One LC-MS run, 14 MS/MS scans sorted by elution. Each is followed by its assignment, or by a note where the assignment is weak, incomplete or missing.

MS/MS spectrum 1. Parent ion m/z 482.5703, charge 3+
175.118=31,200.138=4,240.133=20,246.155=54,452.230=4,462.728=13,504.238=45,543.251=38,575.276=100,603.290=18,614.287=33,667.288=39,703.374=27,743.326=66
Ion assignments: {"175.118": "y1 +R", "246.155": "y2 +A", "504.238": "y4 +EE", "575.276": "y5 +A", "703.374": "y6 +K", "452.230": "y8^2+ +AE", "543.251": "b5", "614.287": "b6 +A", "743.326": "b7 +E", "462.728": "b9-18^2+", "200.138": "int(KA)"}
Possible identities:
1. RAN(deam)AEAEKAEEAR, strong
Formula: C57H96N20O24 | Theoretical neutral mass: 1444.6906 Da | Cleavages seen: 7 of 12 | Measured neutral mass: 1444.689 Da

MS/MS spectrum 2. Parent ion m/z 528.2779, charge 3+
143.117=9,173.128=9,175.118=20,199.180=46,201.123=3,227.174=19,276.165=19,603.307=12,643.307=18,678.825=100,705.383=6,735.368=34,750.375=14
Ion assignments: {"175.118": "y1 +R", "276.165": "y2 +T", "603.307": "y5 +TPE", "643.307": "y11^2+", "678.825": "y12^2+ +A", "735.368": "y13^2+ +L", "227.174": "b2 +IL", "199.180": "a2"}
Possible identities:
1. ILAQ(deam)QGRPDTPETR, weak
2. ILAQQ(deam)GRPDTPETR, weak
The site of the modification is ambiguous.
Measured neutral mass: 1581.812 Da

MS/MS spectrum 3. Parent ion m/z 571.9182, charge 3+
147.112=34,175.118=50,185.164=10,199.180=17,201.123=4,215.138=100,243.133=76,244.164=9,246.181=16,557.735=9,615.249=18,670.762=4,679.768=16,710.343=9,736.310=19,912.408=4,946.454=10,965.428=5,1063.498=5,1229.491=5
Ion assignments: {"147.112": "y1 +K", "710.343": "y5", "912.408": "y7 +SD", "557.735": "y9^2+ +SD", "1229.491": "y10 +N(deam)", "615.249": "y10^2+", "679.768": "y11^2+ +E", "736.310": "y12^2+ +I", "243.133": "b2 +LE", "670.762": "y11-18^2+", "215.138": "a2"}
Possible identities:
1. LEIEN(deam)SDSDYDREK, very strong
Formula: C70H108N18O32 | Theoretical neutral mass: 1712.7377 Da | Cleavages seen: 7 of 13 | Measured neutral mass: 1712.733 Da

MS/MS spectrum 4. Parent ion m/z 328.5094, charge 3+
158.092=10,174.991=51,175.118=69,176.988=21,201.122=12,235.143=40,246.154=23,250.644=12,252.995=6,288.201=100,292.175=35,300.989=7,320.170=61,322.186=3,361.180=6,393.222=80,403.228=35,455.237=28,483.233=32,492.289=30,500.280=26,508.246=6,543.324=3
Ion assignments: {"175.118": "y1 +R", "288.201": "y2 +L", "403.228": "y3 +D", "500.280": "y4 +P", "250.644": "y4^2+", "320.170": "b2 +RY", "483.233": "b3 +Y", "158.092": "y1-17", "292.175": "a2", "455.237": "a3"}
Possible identities:
1. RYYPDLR picked at isotope +1, very strong
Formula: C45H67N13O12 | Theoretical neutral mass: 981.5032 Da | Cleavages seen: 5 of 6 | Measured neutral mass: 982.506 Da (M+1 peak)

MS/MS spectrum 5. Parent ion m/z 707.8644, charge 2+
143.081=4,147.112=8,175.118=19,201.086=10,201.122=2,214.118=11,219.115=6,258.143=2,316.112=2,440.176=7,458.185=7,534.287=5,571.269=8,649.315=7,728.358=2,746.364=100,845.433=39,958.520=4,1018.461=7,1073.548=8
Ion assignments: {"147.112": "y1 +K", "534.287": "y6", "649.315": "y7 +N(deam)", "746.364": "y8 +P", "845.433": "y9 +V", "958.520": "y10 +I", "1073.548": "y11 +N(deam)", "143.081": "b2 +AA", "214.118": "b3 +A", "201.122": "y2-17", "728.358": "y8-18", "440.176": "b5-17", "458.185": "int(PN(deam)STG)"}
Possible identities:
1. AAAQN(deam)IVPN(deam)STGAAK, strong
2. AAAQ(deam)NIVPN(deam)STGAAK, very weak
The site of the modification is ambiguous.
Formula: C59H99N17O23 | Theoretical neutral mass: 1413.7100 Da | Cleavages seen: 9 of 14 | Measured neutral mass: 1413.714 Da

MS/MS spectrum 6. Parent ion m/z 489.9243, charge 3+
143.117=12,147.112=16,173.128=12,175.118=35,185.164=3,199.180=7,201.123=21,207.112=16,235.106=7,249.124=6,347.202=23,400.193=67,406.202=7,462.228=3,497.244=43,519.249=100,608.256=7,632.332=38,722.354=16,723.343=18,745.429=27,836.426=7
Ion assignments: {"175.118": "y1 +R", "347.202": "y3 +AT", "462.228": "y4 +N(deam)", "519.249": "y5 +G", "632.332": "y6 +I", "400.193": "b4", "497.244": "b5 +P", "249.124": "b5^2+", "723.343": "b7 +PQ(deam)", "836.426": "b8 +L"}
Possible identities:
1. RAGDPPQ(deam)LIGN(deam)ATR, strong
2. RAGDPPQLIGN(deam)ATR picked at isotope +1, very weak
The 1 Da shift has two readings: isotope or deamidation.
Formula: C61H102N20O22 | Theoretical neutral mass: 1466.7478 Da | Cleavages seen: 8 of 13 | Measured neutral mass: 1466.751 Da

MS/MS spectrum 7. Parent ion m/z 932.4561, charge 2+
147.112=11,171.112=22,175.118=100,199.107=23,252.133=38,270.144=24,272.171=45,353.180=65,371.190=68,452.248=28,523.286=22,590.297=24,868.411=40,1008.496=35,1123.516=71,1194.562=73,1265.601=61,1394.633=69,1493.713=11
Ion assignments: {"147.112": "y1 +K", "523.286": "y4 +NYV", "1008.496": "y8", "1123.516": "y9 +N(deam)", "1194.562": "y10 +A", "1265.601": "y11 +A", "1394.633": "y12 +E", "1493.713": "y13 +V", "199.107": "b2 +PT", "270.144": "b3 +A", "371.190": "b4 +T", "252.133": "b3-18", "353.180": "b4-18", "452.248": "b5-18", "171.112": "a2"}
Possible identities:
1. PTATVEAAN(deam)EQLDNYVK, strong
Formula: C80H126N20O31 | Theoretical neutral mass: 1862.8898 Da | Cleavages seen: 10 of 16 | Measured neutral mass: 1862.898 Da

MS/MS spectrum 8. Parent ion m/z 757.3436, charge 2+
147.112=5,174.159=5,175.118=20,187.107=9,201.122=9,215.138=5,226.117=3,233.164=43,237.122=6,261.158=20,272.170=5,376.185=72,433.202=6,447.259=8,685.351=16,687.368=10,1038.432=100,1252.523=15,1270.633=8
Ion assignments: {"175.118": "y1 +R", "433.202": "y3 +EE", "1038.432": "y8", "1252.523": "y10 +DV", "261.158": "b2 +FI", "376.185": "b3 +D", "233.164": "a2"}
Possible identities:
1. FIDVPYETDEER picked at isotope +1, strong
Formula: C67H97N15O25 | Theoretical neutral mass: 1511.6780 Da | Cleavages seen: 5 of 11 | Measured neutral mass: 1512.673 Da (M+1 peak)

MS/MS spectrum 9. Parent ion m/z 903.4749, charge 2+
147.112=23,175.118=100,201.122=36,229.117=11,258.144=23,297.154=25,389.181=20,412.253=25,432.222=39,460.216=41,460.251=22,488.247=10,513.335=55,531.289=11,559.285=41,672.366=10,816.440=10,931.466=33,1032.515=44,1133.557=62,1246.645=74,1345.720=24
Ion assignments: {"175.118": "y1 +R", "1133.557": "y10", "1246.645": "y11 +L", "488.247": "b5", "559.285": "b6 +A", "672.366": "b7 +L", "531.289": "a6", "201.122": "int(EV-28)", "229.117": "int(EV)"}
Possible identities:
1. MTIAAALQAEPGEVFTR picked at isotope +1, weak
Measured neutral mass: 1804.935 Da (M+1 peak)

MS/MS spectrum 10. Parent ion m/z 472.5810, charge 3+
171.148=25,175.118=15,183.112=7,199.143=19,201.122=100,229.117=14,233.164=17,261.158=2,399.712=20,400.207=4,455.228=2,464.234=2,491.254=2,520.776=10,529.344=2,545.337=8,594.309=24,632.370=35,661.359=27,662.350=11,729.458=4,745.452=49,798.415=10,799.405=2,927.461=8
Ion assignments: {"175.118": "y1 +R", "491.254": "y4 +TTN", "661.359": "y6 +GL", "798.415": "y7 +H", "399.712": "y7^2+", "927.461": "y8 +Q(deam)", "464.234": "y8^2+", "520.776": "y9^2+ +I", "594.309": "y10^2+ +F", "229.117": "b2 +DL", "455.228": "y8-18^2+", "201.122": "a2", "233.164": "int(LF-28)", "261.158": "int(LF)"}
Possible identities:
1. DLFIQ(deam)HGLTTNR, very strong
Formula: C62H98N18O20 | Theoretical neutral mass: 1414.7205 Da | Cleavages seen: 7 of 11 | Measured neutral mass: 1414.721 Da

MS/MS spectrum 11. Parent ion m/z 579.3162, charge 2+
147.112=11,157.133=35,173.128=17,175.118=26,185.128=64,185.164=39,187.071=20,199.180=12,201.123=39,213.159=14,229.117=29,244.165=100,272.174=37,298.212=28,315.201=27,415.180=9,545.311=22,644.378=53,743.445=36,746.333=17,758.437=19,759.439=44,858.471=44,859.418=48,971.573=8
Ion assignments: {"147.112": "y1 +K", "244.165": "y2 +P", "315.201": "y3 +A", "545.311": "y5 +MV", "644.378": "y6 +V", "743.445": "y7 +V", "858.471": "y8 +D", "187.071": "b2 +AD", "415.180": "b4 +ID", "201.123": "int(DI-28)", "229.117": "int(DI)"}
Possible identities:
1. ADIDVVMVAPK, very strong
Formula: C51H88N12O16S | Theoretical neutral mass: 1156.6162 Da | Cleavages seen: 8 of 10 | Measured neutral mass: 1156.618 Da

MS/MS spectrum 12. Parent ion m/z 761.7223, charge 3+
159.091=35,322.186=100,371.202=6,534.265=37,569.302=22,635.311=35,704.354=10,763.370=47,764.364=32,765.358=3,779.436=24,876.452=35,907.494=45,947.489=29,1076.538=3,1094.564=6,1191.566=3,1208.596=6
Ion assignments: {"322.186": "y2 +FR", "534.265": "y4 +PD", "635.311": "y5 +T", "763.370": "y6 +Q", "876.452": "y7 +I", "947.489": "y8 +A", "371.202": "b3 +VDR", "569.302": "b5 +PT", "779.436": "b7 +PL", "907.494": "b8 +Q", "1208.596": "b10 +WN(deam)", "704.354": "b12^2+ +QA", "1076.538": "b9-17", "1191.566": "b10-17", "159.091": "immonium W"}
Possible identities:
1. VDRPTPLQWN(deam)QAIQTPDFR, moderate
2. VDRPTPLQWNQ(deam)AIQTPDFR, very weak
The site of the modification is ambiguous.
Measured neutral mass: 2282.145 Da

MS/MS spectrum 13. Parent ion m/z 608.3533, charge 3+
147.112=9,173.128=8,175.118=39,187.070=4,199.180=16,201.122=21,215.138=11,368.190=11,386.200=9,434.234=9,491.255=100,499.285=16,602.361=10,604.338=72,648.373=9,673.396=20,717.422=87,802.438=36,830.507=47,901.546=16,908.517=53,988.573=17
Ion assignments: {"175.118": "y1 +R", "434.234": "y4 +SAT", "491.255": "y5 +G", "604.338": "y6 +L", "717.422": "y7 +L", "830.507": "y8 +L", "901.546": "y9 +A", "988.573": "y10 +S", "173.128": "int(LS-28)", "201.122": "int(LS)"}
Possible identities:
1. VASHGRGGLSALLLGSATR, strong
Formula: C77H135N27O24 | Theoretical neutral mass: 1822.0173 Da | Cleavages seen: 8 of 18 | Measured neutral mass: 1822.038 Da

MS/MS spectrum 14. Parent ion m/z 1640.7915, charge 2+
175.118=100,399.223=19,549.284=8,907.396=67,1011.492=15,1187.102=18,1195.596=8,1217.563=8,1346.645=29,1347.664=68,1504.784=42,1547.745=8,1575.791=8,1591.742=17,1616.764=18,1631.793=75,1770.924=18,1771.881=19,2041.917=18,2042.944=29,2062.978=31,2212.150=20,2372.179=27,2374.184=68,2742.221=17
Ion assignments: {"549.284": "y5", "1011.492": "y9", "1346.645": "y12 +PHT", "2062.978": "y19", "2372.179": "y22 +PIV", "399.223": "b4", "907.396": "b8"}
Possible identities:
1. GVLEYTEDPIVSTDIVSNPHTSIFDATETK picked at isotope +2, weak
Measured neutral mass: 3279.568 Da (M+2 peak)

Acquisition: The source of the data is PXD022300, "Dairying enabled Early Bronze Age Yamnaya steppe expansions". Ancient dental calculus from individuals of the western Eurasian steppe, from the Eneolithic to the Late Bronze Age, was analysed by shotgun palaeoproteomics. The aim was to detect dietary milk proteins and their animal source, and to test whether dairying began at the start of the Early Bronze Age. Each run is one individual's calculus extract. Recorded for this sample: organism: Homo sapiens; material: dental calculus (ancient). Proteolysis: trypsin. Note that the instrument was Q Exactive HF.